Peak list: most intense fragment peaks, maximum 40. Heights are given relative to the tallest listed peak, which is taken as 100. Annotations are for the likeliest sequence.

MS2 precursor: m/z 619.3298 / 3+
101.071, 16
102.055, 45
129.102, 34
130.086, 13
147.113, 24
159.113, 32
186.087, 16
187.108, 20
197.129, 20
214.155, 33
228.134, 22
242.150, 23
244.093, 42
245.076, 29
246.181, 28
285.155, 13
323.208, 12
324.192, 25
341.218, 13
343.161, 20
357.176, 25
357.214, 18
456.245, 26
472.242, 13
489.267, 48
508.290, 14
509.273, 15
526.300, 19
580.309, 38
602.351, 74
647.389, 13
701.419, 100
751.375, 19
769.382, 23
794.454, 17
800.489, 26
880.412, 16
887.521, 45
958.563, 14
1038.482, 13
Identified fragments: 147.113 y1; 246.181 y2; 489.267 y4; 602.351 y5; 701.419 y6; 800.489 y7; 887.521 y8; 958.563 y9; 242.150 b2; 341.218 b3; 526.300 b5; 769.382 b8; 129.102 y1-H2O; 130.086 y1-NH3; 357.214 y3-H2O; 472.242 y4-NH3; 323.208 b3-H2O; 324.192 b3-NH3; 508.290 b5-H2O; 509.273 b5-NH3; 580.309 b6-NH3; 751.375 b8-H2O; 880.412 b9-H2O; 1038.482 b11-H2O; 101.071 a1; 214.155 a2; 159.113 internal-SV-CO; 186.087 internal-AN; 187.108 internal-SV; 228.134 internal-LN; 244.093 internal-NE; 245.076 internal-DE; 285.155 internal-VAN; 343.161 internal-NEV; 357.176 internal-LNE; 456.245 internal-VLNE; 102.055 E immonium
Possible sequences:
1. QIVANAGDEASVVLNEVK - very high, 99%
Elemental formula: C79H134N22O29; Monoisotopic mass: 1854.9687 Da; Mass error: -0.6 ppm; Explained intensity: 95%; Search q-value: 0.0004; Protein: Chaperonin GroEL (groEL, A0A177N0W5); Location: 453-470; Stretches of unproven order: Q1-I2, A4-N5, A6-D8, N15-E16

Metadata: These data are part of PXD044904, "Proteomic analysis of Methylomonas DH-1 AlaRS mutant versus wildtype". The sample derives from Methylomonas sp. Experimental condition: strain: DH-1; material: cells; medium: nitrate mineral salts medium with 20% methane. Protein digestion was performed with trypsin. For these measurements the instrument was Q Exactive Plus and fragmentation was done by HCD.